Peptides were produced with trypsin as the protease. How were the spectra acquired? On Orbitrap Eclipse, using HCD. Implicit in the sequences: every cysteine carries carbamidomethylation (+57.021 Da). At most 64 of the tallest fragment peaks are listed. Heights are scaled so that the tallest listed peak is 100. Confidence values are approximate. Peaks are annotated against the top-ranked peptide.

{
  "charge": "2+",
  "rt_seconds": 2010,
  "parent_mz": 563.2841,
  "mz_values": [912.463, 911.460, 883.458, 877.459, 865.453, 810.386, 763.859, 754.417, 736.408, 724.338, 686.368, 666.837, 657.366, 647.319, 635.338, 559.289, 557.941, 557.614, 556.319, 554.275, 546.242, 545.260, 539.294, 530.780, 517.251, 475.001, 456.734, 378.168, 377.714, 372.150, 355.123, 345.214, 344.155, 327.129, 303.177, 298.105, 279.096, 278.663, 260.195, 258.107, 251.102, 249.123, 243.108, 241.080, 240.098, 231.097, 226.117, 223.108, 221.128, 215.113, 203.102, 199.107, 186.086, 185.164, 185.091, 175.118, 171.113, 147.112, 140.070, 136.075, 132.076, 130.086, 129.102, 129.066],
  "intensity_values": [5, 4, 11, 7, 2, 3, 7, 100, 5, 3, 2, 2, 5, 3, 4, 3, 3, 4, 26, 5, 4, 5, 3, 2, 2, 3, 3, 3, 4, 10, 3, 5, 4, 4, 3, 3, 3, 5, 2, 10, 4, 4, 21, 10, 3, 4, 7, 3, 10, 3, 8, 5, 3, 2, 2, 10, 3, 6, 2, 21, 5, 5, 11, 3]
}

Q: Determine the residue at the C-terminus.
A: Arginine, i.e. R.

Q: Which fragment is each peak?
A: 175.118 (y(1)+), 556.319 (y(5)+), 278.663 (y(5)++), 657.366 (y(6)+), 754.417 (y(7)+), 377.714 (y(7)++), 883.458 (y(8)+), 243.108 (b(3)+), 372.150 (b(4)+), 539.294 (y(5)-NH3+), 736.408 (y(7)-H2O+), 865.453 (y(8)-H2O+), 355.123 (b(4)-NH3+), 215.113 (a(3)+), 344.155 (a(4)+), 554.275 (parent-H2O++), 171.113 (internal PT-CO), 186.086 (internal GQ), 199.107 (internal PT), 240.098 (internal QE-H2O), 258.107 (internal QE)

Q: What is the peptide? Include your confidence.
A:
1. GGQEPTPGNIR (99%)

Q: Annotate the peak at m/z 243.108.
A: m/z 243.108 is due to b(3)+, that is, the first 3 residues (GGQ), charge 1+.

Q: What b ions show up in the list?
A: b3 and b4.

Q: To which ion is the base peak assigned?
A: m/z 754.417 is due to y(7)+, that is, the last 7 residues (PTPGNIR), charge 1+.

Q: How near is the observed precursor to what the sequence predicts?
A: Expected m/z 563.2860; deviation -3.4 ppm.